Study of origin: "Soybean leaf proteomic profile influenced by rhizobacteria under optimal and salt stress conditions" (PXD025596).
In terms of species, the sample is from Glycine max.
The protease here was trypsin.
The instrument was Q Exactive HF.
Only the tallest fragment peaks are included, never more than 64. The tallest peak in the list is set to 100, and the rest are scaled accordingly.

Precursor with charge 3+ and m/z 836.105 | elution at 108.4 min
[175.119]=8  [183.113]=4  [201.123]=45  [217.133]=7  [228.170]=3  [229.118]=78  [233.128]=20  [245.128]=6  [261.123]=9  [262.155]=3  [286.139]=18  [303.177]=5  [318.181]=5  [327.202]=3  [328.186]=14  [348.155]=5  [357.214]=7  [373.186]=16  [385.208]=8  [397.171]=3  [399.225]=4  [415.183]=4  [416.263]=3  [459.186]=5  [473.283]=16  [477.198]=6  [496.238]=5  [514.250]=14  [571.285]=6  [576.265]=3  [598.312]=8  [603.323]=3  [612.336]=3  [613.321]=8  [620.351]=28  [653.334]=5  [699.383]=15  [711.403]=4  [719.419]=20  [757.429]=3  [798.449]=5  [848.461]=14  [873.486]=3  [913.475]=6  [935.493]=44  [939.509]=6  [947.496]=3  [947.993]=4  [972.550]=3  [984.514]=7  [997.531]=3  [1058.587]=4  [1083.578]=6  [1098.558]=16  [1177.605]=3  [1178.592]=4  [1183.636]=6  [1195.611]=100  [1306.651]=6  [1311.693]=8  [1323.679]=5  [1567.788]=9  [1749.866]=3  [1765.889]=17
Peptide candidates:
#1 VEVADVKPTPFQPYSEVFGIQR (0.99)
PTMs: none | Elemental formula: C116H176N28O34 | Calculated monoisotopic mass: 2505.2904 Da | Matched intensity: 88% | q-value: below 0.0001 | Source protein: Chlorophyll a-b binding protein, chloroplastic (LOC100820335, I1MZ32) | Measured neutral mass: 2505.293 Da
Peak identities: 175.119 is y_1; 201.123 is a_2; 217.133 is internal-PF-CO; 228.170 is internal-VK; 229.118 is b_2; 233.128 is internal-PY-CO; 245.128 is internal-PF; 261.123 is internal-PY; 286.139 is internal-VAD; 303.177 is y_2; 318.181 is internal-FGI; 327.202 is internal-KPT; 328.186 is b_3; 348.155 is internal-PYS; 373.186 is internal-PFQ; 385.208 is internal-VADV; 399.225 is b_4; 415.183 is internal-EVAD; 416.263 is y_3; 473.283 is y_4; 477.198 is internal-PYSE; 496.238 is b_5-H2O; 514.250 is b_5; 571.285 is internal-PTPFQ; 576.265 is internal-PYSEV; 598.312 is y_10++; 603.323 is y_5-NH3; 613.321 is b_6; 620.351 is y_5; 653.334 is y_11-H2O++; 719.419 is y_6; 848.461 is y_7; 935.493 is y_8; 939.509 is b_9; 947.496 is y_16++; 947.993 is y_16++ M+1; 1098.558 is y_9; 1177.605 is y_10-H2O; 1178.592 is y_10-NH3; 1183.636 is b_11; 1195.611 is y_10; 1306.651 is y_11-NH3; 1311.693 is b_12; 1323.679 is y_11; 1567.788 is y_13; 1765.889 is y_15